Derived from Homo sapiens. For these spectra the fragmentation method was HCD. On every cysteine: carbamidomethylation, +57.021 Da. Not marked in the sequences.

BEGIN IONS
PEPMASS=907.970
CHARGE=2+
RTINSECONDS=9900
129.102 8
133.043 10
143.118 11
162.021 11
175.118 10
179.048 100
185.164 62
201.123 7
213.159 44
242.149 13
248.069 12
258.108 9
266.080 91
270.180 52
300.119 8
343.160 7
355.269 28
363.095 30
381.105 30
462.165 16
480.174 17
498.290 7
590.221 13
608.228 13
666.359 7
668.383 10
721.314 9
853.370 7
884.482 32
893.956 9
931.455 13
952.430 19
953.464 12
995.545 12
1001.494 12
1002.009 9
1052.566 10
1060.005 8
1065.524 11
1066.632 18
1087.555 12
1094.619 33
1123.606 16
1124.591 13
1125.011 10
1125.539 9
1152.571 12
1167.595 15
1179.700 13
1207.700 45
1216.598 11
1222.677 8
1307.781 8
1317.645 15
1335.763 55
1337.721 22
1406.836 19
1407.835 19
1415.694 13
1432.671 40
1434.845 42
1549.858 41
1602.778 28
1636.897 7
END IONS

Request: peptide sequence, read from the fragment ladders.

Precursor neutral mass is 1813.925 Da (m/z 907.970, charge state 2+).

For the y series, read from the C-terminus and start from water plus a proton (19.018):
y1 179.048: +160.030 = C(+57.02)
y2 266.080: +87.032 = S
y3 381.105: +115.025 = D
y4 480.174: +99.069 = V
y5 608.228: +128.054 = Q
y6 721.314: +113.086 = L/I
y8 931.455: +210.141 = maybe L/I + P; order not shown
y9 1087.555: +156.100 = R
y10 1216.598: +129.043 = E
y11 1317.645: +101.047 = T
y12 1432.671: +115.026 = D
y14 1602.778: +170.107 = maybe A + V, or G + L/I; order not shown
From the final y ion to the whole peptide (MH+): 212.15 = maybe L/I + V; order not shown

b series from the N-terminal end, starting value H+ (1.007):
b2 213.159: +212.152 = maybe L/I + V; order not shown
b3 270.180: +57.021 = G
b5 498.290: +228.110 = maybe D + L/I, or E + V, or M + P; order not shown
b 884.482: +386.192 = unidentified residues
b 1094.619: +210.137 = maybe L/I + P; order not shown
b 1207.700: +113.081 = L/I
b 1335.763: +128.063 = Q
b 1549.858: +214.095 = maybe D + V; order not shown
b 1636.897: +87.039 = S
From the last b ion to the whole peptide (MH+, less water): 160.03 = C(+57.02)

Across the two ladders, b 270.180 to the complement of y 1432.671: 113.09 = L/I

From these steps alone: [gap 212.152]GLDTER[gap 210.137]LQVDSC. I and L are not distinguished.

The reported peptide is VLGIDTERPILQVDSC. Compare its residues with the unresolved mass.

The gap of 212.152 is VL, calculated 212.152.
The gap of 210.137 is PI, calculated 210.137.
Total: 1813.924 Da calculated, 1813.925 Da from the precursor.

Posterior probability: 0.99
Assigned peaks:
133.043 → Imm-C(cam)
179.048 → y1
185.164 → a2
213.159 → b2
242.149 → int(LQ)
248.069 → y2-H2O
266.080 → y2
270.180 → b3
343.160 → int(QVD)
363.095 → y3-H2O
381.105 → y3
462.165 → y4-H2O
480.174 → y4
498.290 → b5
590.221 → y5-H2O
608.228 → y5
668.383 → b12++
721.314 → y6
884.482 → b8
931.455 → y8
1087.555 → y9
1094.619 → b10
1179.700 → a11
1207.700 → b11
1216.598 → y10
1317.645 → y11
1335.763 → b12
1432.671 → y12
1549.858 → b14
1602.778 → y14
1636.897 → b15